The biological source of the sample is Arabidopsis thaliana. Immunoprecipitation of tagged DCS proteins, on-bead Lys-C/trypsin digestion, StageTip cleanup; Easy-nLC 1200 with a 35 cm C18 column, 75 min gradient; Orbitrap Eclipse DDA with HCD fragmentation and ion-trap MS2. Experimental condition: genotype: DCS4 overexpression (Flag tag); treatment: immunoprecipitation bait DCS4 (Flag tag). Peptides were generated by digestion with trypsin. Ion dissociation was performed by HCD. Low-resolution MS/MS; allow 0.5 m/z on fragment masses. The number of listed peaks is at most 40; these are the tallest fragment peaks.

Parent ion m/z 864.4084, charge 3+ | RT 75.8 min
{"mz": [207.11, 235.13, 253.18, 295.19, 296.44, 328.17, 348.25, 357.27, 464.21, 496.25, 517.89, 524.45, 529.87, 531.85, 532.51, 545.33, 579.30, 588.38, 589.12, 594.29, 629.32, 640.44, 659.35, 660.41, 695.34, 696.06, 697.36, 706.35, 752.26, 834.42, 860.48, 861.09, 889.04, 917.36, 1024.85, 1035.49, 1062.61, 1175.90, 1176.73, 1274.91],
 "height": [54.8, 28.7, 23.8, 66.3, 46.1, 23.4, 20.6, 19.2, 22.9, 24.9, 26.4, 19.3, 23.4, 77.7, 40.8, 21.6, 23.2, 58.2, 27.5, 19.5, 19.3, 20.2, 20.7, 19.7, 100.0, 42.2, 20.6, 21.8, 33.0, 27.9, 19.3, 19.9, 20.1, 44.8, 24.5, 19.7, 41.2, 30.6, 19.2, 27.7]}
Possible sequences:
1. DHDKPIQEVIVDLTDGGVDYSFE	0.99
Mods: none | Molecular formula: C114H171N27O42 | Calculated monoisotopic mass: 2590.2075 Da | Share of listed intensity explained: 47% | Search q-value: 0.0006 | Measured neutral mass: 2590.203 Da | Cleavage: one end was not made by the enzyme | Order not fixed by the main ion series: D1-H2, D3-K4, P5-I6, E8-V9, V11-D12, T14-G17, V18-D19, Y20-S21, F22-E23
Assigned peaks: 695.34 (b12^2), 531.85 (b9^2), 295.19 (y2), 588.38 (b10^2), 917.36 (b17^2), 1062.61 (b9), 752.26 (b13^2), 235.13 (b2-H2O), 834.42 (b7), 496.25 (b4), 253.18 (b2), 464.21 (b12^3), 706.35 (b6), 545.33 (y4)